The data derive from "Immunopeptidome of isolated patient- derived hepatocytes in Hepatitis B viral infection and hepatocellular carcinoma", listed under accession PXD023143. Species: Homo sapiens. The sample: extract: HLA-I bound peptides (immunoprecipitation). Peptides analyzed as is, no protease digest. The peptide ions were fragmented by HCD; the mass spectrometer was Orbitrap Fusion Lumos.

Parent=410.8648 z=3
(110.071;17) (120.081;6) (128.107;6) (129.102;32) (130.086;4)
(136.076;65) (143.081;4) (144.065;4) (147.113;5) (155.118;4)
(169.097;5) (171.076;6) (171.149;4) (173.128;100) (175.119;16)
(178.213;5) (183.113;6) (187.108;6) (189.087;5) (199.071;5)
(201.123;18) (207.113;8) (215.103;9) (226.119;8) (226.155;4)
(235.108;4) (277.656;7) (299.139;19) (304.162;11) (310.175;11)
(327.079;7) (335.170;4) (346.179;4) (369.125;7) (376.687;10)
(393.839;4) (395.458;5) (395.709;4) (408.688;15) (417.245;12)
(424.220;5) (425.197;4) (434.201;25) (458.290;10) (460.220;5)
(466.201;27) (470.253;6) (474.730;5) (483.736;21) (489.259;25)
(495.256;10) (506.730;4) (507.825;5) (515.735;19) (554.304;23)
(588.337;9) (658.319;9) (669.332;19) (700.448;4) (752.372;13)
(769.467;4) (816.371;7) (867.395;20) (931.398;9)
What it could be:
  TVVDM[Oxidation]DHIER | almost certain, 99%
Modifications: oxidation on M5
Share of listed intensity explained: 55%
Backbone bonds with an ion: 8 of 9
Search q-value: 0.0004
Taxon: Homo sapiens
Order taken from the database: T1-V2
Peak labels: [(175.119, "y1"), (304.162, "y2"), (417.245, "y3"), (554.304, "y4"), (277.656, "y4 2+"), (669.332, "y5"), (335.170, "y5 2+"), (816.371, "y6"), (408.688, "y6 2+"), (931.398, "y7"), (466.201, "y7 2+"), (515.735, "y8 2+"), (201.123, "b2"), (752.372, "y6-CH4SO"), (376.687, "y6-CH4SO 2+"), (867.395, "y7-CH4SO"), (434.201, "y7-CH4SO 2+"), (483.736, "y8-CH4SO 2+"), (506.730, "y8-H2O 2+"), (183.113, "b2-H2O"), (173.128, "a2"), (187.108, "int. VD-CO"), (215.103, "int. VD"), (110.071, "imm. H")]